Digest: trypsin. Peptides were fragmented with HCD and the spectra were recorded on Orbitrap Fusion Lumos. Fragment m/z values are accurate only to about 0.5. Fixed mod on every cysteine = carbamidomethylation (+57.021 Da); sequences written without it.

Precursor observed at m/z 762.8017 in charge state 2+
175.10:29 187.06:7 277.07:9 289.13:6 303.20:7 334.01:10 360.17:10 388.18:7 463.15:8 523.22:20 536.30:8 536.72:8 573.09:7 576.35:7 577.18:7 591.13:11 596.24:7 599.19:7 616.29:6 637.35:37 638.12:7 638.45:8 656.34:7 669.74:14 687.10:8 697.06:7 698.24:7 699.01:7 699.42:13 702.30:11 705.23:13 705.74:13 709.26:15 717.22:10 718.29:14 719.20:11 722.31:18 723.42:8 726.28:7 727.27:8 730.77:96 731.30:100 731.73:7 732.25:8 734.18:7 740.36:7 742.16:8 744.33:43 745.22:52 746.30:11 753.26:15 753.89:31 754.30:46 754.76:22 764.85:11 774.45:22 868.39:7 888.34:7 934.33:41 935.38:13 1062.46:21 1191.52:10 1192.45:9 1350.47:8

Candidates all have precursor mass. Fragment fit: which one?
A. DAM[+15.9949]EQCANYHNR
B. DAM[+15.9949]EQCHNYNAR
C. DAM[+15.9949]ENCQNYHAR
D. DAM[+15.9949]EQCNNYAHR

DAM[+15.9949]EQCHNYNAR, choice B.

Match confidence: 99%
Explained peaks: 934.33 (y7), 637.35 (y5), 753.89 (prec-18^2), 175.10 (y1), 774.45 (y6), 1062.46 (y8), 523.22 (y4), 669.74 (y10^2), 935.38 (y7 isotope), 705.74 (y11^2), 591.13 (b5), 334.01 (b3), 1191.52 (y9), 360.17 (y3), 1192.45 (y9 isotope), 463.15 (b4), 1350.47 (b11), 187.06 (b2), 888.34 (b7), 734.18 (b6-17), 596.24 (y9^2), 573.09 (b5-18)